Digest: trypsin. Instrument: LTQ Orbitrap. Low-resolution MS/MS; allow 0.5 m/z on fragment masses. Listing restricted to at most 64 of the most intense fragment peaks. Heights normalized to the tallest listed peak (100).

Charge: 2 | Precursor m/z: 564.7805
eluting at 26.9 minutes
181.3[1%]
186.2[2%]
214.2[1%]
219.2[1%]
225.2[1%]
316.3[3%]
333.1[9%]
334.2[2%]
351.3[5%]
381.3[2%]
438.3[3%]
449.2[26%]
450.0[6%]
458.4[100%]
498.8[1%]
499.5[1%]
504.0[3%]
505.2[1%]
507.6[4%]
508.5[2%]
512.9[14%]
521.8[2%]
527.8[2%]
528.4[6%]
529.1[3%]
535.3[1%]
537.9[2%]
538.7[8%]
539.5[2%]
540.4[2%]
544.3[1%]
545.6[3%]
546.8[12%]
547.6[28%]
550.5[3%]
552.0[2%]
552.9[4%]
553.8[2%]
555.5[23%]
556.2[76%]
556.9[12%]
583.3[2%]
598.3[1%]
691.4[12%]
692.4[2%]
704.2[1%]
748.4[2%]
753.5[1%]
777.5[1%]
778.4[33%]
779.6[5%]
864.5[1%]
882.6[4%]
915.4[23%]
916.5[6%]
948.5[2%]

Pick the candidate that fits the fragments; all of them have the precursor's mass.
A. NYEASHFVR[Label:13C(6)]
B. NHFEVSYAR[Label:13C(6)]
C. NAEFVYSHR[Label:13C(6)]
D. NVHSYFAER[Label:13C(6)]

Candidate D, NVHSYFAER[Label:13C(6)]. Matched b and y fragment ions: 4 for A, 4 for B, 5 for C and 14 for D.

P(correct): 0.99
Assigned peaks:
  333.1 b3-H2O
  351.3 b3
  381.3 y3
  438.3 b4
  449.2 y7-H2O++
  458.4 y7++
  528.4 y4
  556.2 precursor-H2O++
  691.4 y5
  692.4 y5 isotope
  778.4 y6
  779.6 y6 isotope
  915.4 y7
  916.5 y7 isotope
  948.5 b8